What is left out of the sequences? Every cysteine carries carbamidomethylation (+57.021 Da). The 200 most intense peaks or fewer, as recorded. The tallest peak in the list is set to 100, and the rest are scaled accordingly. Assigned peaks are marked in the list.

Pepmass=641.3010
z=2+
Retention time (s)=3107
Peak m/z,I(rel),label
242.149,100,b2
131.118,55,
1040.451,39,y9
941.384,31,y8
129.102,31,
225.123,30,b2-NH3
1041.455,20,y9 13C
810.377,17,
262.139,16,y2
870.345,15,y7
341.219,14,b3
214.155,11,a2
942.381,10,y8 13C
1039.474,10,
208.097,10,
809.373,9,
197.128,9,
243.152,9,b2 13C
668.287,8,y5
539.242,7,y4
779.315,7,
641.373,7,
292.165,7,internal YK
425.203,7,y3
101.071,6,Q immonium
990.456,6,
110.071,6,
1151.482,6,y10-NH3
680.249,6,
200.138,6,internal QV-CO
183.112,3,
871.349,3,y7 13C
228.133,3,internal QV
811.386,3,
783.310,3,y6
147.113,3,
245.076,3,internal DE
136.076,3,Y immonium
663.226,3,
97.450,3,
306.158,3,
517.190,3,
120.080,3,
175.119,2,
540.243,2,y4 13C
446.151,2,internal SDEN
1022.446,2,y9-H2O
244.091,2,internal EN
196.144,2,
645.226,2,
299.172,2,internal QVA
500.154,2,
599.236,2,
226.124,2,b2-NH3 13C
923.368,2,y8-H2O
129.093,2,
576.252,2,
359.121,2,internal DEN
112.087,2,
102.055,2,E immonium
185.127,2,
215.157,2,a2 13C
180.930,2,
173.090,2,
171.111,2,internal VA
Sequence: LQVASDENYKD - secure, 99%
Precursor error: -0.8 ppm
Matched intensity: 64%
Measured neutral mass: 1280.587 Da

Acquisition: The sample is from Mus musculus. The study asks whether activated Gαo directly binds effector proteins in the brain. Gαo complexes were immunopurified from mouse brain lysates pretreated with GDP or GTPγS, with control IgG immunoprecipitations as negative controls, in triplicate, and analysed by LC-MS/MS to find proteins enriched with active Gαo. The sample: material: whole brain lysate immunoprecipitate; treatment: control IgG IP; extract: gel plug in-gel tryptic digest. enzyme=trypsin. What were the spectra measured on? Q Exactive Plus.